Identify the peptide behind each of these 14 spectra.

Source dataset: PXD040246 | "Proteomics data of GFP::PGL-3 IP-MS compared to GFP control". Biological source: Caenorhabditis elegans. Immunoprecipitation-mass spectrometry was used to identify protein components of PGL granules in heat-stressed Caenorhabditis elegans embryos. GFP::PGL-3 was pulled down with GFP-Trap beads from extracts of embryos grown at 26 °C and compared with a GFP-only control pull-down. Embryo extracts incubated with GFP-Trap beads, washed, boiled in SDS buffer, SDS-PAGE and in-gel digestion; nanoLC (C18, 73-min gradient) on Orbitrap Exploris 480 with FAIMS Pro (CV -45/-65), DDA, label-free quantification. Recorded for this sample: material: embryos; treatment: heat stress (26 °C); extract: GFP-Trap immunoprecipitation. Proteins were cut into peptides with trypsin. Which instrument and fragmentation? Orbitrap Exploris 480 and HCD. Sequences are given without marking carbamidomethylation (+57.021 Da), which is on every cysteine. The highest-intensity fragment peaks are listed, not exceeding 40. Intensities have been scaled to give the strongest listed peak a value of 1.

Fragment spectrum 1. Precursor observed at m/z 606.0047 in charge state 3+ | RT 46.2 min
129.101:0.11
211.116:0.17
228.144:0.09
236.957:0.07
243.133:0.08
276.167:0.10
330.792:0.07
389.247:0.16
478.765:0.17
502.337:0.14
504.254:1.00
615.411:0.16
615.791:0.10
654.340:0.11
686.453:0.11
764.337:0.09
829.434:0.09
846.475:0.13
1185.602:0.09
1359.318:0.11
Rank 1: KLSPSQISECALLLTR (90%)
Labelled peaks: y2 = 276.167, y3 = 389.247, y4 = 502.337, y5 = 615.411, y6 = 686.453, y7 = 846.475

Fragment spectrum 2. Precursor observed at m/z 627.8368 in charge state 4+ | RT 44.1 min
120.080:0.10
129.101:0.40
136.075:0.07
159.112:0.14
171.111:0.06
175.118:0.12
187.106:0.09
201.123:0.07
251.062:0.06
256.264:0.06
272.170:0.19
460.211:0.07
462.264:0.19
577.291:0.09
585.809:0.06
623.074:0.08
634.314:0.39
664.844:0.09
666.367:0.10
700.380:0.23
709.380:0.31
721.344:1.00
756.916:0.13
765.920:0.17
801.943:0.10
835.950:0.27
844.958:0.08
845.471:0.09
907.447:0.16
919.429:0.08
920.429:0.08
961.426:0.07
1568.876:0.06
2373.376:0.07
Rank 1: LTKPPVNVHALCSLASVSGDSLSR (90%)
Labelled peaks: y1 = 175.118, y4 = 462.264, y5 = 577.291, y6 = 634.314, y7 = 721.344, y9 = 907.447, b13++ = 709.380, b14++ = 765.920, b16++ = 844.958, b13-H2O++ = 700.380, b14-H2O++ = 756.916, b16-H2O++ = 835.950, internal SV-CO = 159.112, internal SV = 187.106, internal SL = 201.123

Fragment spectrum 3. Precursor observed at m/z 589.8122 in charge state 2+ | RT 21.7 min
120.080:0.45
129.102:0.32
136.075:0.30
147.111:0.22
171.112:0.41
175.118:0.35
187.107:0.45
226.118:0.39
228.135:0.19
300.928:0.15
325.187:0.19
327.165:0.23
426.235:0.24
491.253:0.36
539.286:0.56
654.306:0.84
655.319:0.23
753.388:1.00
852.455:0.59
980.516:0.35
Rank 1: TPQVVYTGTGR (99%)
Labelled peaks: y1 = 175.118, y5 = 491.253, y7 = 753.388, y8 = 852.455, y9 = 980.516, y10++ = 539.286, b3 = 327.165, b4 = 426.235, a2 = 171.112, internal PQ = 226.118, internal QV = 228.135, internal PQV = 325.187, immonium Y = 136.075

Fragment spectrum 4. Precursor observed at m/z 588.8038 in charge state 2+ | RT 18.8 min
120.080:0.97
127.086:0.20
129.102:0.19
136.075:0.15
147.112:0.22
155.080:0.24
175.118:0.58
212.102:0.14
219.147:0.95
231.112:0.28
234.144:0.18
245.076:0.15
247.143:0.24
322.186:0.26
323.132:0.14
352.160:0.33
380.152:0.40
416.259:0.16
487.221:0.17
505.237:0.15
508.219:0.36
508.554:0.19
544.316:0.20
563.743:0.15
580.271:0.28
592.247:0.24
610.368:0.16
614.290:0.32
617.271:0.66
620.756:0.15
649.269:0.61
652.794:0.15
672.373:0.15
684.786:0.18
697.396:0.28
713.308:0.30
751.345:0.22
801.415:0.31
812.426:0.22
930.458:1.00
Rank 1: FVEEQQAAVR (99%)
Labelled peaks: y1 = 175.118, y4 = 416.259, y5 = 544.316, y6 = 672.373, y7 = 801.415, y8 = 930.458, b2 = 247.143, b4-H2O = 487.221, a2 = 219.147, immonium F = 120.080

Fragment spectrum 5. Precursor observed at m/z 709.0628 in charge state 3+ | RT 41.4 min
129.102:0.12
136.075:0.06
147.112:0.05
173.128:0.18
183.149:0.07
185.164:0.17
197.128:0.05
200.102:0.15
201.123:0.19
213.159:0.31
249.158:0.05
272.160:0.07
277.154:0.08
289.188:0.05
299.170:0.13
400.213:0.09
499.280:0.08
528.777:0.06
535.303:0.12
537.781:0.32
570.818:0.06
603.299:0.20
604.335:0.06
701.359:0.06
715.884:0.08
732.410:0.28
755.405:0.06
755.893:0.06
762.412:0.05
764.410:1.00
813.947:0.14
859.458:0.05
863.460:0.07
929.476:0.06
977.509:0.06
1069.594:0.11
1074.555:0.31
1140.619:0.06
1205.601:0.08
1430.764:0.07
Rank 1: SLAQVVPPGSQNIEIAVM(+15.99)KK (90%)
Labelled peaks: y1 = 147.112, y13 = 1430.764, y13++ = 715.884, y14++ = 764.410, y15++ = 813.947, b2 = 201.123, b3 = 272.160, b4 = 400.213, b5 = 499.280, y1-H2O = 129.102, y14-CH4SO++ = 732.410, y14-H2O++ = 755.405, y14-NH3++ = 755.893, a2 = 173.128, internal AQV = 299.170

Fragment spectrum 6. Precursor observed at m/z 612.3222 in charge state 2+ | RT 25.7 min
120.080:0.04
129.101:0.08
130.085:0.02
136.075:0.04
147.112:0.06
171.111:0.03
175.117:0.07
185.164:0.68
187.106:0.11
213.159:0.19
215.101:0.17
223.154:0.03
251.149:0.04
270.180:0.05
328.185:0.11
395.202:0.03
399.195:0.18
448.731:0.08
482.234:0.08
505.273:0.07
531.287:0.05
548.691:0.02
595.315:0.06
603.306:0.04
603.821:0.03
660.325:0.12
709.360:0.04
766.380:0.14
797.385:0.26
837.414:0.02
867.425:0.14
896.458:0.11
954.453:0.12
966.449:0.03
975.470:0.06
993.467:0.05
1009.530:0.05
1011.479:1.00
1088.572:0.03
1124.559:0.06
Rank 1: VIGSTGNLSGYR (99%)
Labelled peaks: y1 = 175.117, y3 = 395.202, y4 = 482.234, y5 = 595.315, y6 = 709.360, y7 = 766.380, y8 = 867.425, y9 = 954.453, y10 = 1011.479, y11 = 1124.559, b2 = 213.159, b3 = 270.180, y10-H2O = 993.467, a2 = 185.164, precursor-H2O++ = 603.306, internal IG = 171.111, immonium Y = 136.075

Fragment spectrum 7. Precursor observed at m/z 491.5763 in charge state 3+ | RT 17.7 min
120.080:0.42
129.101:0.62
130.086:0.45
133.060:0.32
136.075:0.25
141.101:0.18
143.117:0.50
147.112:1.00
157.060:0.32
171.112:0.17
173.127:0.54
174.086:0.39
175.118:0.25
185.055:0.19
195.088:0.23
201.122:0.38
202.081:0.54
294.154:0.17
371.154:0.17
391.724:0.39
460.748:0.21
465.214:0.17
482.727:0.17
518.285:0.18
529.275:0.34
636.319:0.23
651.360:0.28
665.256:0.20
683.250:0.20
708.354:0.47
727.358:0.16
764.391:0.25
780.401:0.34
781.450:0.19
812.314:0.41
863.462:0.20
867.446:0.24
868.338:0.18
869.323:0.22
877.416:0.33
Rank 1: SNDVGHVVM(+15.99)ASNVK (90%)
Labelled peaks: y1 = 147.112, y5 = 518.285, y7 = 764.391, y8 = 863.462, y10++ = 529.275, y12++ = 636.319, b2 = 202.081, y1-H2O = 129.101, y1-NH3 = 130.086, b2-NH3 = 185.055, a2 = 174.086, internal VGH = 294.154

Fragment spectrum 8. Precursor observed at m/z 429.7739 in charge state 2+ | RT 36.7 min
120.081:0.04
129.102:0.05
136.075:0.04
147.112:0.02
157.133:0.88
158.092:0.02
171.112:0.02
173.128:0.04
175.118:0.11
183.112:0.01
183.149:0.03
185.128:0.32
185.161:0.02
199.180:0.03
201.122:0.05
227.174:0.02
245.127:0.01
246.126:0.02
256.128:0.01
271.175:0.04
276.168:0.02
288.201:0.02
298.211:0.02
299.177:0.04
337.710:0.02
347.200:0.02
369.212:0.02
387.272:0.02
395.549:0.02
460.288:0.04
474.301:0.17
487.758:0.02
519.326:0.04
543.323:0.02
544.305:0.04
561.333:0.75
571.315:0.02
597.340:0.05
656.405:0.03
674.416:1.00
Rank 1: AIISSVLR (99%)
Labelled peaks: y1 = 175.118, y2 = 288.201, y3 = 387.272, y4 = 474.301, y5 = 561.333, y6 = 674.416, y6++ = 337.710, b2 = 185.128, b3 = 298.211, y1-NH3 = 158.092, y2-NH3 = 271.175, y5-H2O = 543.323, y5-NH3 = 544.305, y6-H2O = 656.405, a2 = 157.133, internal IS-CO = 173.128, internal IS-H2O = 183.112, internal II-CO = 199.180, internal IS = 201.122, internal II = 227.174

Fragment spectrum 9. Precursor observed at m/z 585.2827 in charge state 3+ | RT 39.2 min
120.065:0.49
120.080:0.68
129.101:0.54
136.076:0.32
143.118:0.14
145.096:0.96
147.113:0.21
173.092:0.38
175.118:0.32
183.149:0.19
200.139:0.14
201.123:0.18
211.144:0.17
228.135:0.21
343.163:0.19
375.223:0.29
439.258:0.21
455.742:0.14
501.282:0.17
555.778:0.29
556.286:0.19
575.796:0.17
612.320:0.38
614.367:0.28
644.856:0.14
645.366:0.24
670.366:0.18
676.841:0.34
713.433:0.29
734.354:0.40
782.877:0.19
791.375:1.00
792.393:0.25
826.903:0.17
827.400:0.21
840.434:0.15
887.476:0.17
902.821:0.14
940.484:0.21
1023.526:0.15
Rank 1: TANDELAEYLDSTRR (99%)
Labelled peaks: y1 = 175.118, y7++ = 455.742, y9++ = 555.778, y10++ = 612.320, y11++ = 676.841, y12++ = 734.354, y13++ = 791.375, b2 = 173.092, y4-H2O = 501.282, a2 = 145.096, immonium Y = 136.076

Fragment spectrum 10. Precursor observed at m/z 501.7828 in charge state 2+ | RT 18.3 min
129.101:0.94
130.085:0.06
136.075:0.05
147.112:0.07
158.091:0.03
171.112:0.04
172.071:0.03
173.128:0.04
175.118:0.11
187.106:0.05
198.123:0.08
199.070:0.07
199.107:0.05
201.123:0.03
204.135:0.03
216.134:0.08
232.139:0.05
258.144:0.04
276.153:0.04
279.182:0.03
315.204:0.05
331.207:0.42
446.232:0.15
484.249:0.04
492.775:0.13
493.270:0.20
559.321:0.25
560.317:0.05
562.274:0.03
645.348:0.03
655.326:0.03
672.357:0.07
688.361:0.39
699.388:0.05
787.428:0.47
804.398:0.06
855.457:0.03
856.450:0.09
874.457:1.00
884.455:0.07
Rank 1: KSVELDVGR (99%)
Labelled peaks: y1 = 175.118, y2 = 232.139, y3 = 331.207, y4 = 446.232, y5 = 559.321, y6 = 688.361, y7 = 787.428, y8 = 874.457, b2 = 216.134, b3 = 315.204, b6 = 672.357, y1-NH3 = 158.091, y8-H2O = 856.450, b2-H2O = 198.123, b2-NH3 = 199.107, b6-NH3 = 655.326, precursor-H2O++ = 492.775, precursor-NH3++ = 493.270, internal SV = 187.106

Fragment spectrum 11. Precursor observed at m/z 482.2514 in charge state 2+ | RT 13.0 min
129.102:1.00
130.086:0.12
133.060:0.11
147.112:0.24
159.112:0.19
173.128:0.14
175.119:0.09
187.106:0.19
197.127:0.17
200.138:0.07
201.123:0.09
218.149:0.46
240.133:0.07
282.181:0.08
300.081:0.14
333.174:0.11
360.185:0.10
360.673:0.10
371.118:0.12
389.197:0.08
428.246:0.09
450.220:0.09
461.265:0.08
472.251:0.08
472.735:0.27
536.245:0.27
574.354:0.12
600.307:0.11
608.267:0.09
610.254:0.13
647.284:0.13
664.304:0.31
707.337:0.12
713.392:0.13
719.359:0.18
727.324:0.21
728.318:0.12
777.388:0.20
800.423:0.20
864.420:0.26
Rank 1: VSIQNAGM(+15.99)K (99%)
Labelled peaks: y1 = 147.112, y5 = 536.245, y6 = 664.304, y7 = 777.388, y7++ = 389.197, y8 = 864.420, b2 = 187.106, b4 = 428.246, y1-H2O = 129.102, y1-NH3 = 130.086, y5-CH4SO = 472.251, y6-CH4SO = 600.307, y7-CH4SO = 713.392, y8-CH4SO = 800.423, b3-H2O = 282.181, a2 = 159.112

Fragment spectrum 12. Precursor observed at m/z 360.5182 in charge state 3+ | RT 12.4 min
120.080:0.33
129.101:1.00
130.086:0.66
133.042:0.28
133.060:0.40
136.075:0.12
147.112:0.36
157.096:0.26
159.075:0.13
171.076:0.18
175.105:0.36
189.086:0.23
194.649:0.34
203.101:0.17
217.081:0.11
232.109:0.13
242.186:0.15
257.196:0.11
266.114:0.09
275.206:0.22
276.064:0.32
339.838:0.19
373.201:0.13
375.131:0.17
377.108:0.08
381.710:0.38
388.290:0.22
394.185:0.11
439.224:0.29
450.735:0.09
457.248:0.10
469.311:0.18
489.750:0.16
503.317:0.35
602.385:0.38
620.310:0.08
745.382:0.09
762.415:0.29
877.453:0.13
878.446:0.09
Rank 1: TTDCVDLKK (99%)
Labelled peaks: y1 = 147.112, y2 = 275.206, y3 = 388.290, y3++ = 194.649, y4 = 503.317, y5 = 602.385, y6 = 762.415, y6++ = 381.710, y7++ = 439.224, y8++ = 489.750, b2 = 203.101, y1-H2O = 129.101, y1-NH3 = 130.086, y2-H2O = 257.196, y6-NH3 = 745.382, y6-NH3++ = 373.201, a2 = 175.105, internal TD-CO = 189.086, internal TD = 217.081, internal LK = 242.186, internal DC = 276.064, internal DCV = 375.131, internal TDC = 377.108, immonium C(cam) = 133.042

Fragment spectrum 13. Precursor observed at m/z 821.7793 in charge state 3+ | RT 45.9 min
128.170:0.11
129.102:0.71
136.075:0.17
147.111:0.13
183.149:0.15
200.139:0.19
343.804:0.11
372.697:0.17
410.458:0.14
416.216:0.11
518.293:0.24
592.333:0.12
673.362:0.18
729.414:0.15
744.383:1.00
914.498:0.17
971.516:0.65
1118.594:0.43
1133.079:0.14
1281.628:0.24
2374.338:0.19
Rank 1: AKTDVLTKDPLYFGGLPEGVTNK (90%)
Labelled peaks: y1 = 147.111, y5 = 518.293, y7 = 744.383, y7++ = 372.697, y9 = 914.498, y10 = 971.516, y11 = 1118.594, y12 = 1281.628, b2 = 200.139, b4 = 416.216, b7 = 729.414, b12++ = 673.362, y1-H2O = 129.102, immonium Y = 136.075

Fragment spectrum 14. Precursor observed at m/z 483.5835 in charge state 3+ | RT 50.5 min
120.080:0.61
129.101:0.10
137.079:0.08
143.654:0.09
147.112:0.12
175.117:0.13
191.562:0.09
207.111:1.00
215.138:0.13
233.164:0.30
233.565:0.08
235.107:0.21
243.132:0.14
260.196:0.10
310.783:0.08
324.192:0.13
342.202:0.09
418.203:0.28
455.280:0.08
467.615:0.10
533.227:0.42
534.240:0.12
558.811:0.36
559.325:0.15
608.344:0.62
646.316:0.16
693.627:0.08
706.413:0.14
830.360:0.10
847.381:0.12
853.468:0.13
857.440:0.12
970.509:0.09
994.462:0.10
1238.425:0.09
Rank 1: ELVLFSNLDNER (99%)
Labelled peaks: y1 = 175.117, y3 = 418.203, y4 = 533.227, y5 = 646.316, y7 = 847.381, y8 = 994.462, b2 = 243.132, b3 = 342.202, b4 = 455.280, y7-NH3 = 830.360, b3-H2O = 324.192, a2 = 215.138, immonium F = 120.080